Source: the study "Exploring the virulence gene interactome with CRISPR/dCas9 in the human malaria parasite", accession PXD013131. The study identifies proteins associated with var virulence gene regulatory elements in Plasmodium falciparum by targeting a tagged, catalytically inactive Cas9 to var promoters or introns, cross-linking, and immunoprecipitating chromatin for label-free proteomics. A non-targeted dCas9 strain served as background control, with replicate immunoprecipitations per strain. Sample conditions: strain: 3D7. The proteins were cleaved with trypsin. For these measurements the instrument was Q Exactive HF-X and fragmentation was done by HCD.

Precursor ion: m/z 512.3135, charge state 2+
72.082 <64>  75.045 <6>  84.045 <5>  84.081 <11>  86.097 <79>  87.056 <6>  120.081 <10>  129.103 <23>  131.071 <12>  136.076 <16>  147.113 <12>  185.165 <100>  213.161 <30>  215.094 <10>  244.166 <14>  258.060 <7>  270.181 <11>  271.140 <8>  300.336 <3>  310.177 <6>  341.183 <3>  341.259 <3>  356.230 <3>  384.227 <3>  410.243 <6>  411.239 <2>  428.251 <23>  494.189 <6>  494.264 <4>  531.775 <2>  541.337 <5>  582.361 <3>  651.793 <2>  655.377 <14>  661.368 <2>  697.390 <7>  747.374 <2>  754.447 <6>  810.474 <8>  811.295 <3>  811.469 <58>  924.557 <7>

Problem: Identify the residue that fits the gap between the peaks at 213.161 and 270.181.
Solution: Delta = 57.020; match: glycine (G) (residue mass 57.021).

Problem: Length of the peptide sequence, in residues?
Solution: Residue count: 10.

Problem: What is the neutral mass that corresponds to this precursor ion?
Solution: 1022.612 Da, found by subtracting 1.00728 from the m/z and multiplying the difference by 2.

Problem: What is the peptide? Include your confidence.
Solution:
1. VLGVNLPSPK (0.99)

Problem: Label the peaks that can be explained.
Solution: immonium V (72.08), immonium K-NH3 (84.08), immonium L/I (86.10), immonium N (87.06), y1-H2O (129.10), y1 (147.11), a2 (185.17), b2 (213.16), y2 (244.17), b3 (270.18), int GVN (271.14), int LGVN (384.23), y4-H2O (410.24), y4 (428.25), y5 (541.34), y6 (655.38), y7 (754.45), y8 (811.47), y9 (924.56)

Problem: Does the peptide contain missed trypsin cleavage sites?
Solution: The peptide contains none.

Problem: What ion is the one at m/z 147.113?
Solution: m/z 147.113 corresponds to y1, i.e. the last residue (K), charge 1+.

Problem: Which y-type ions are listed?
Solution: y1, y2, y4, y5, y6, y7, y8 and y9.

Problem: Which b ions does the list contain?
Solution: b2 and b3.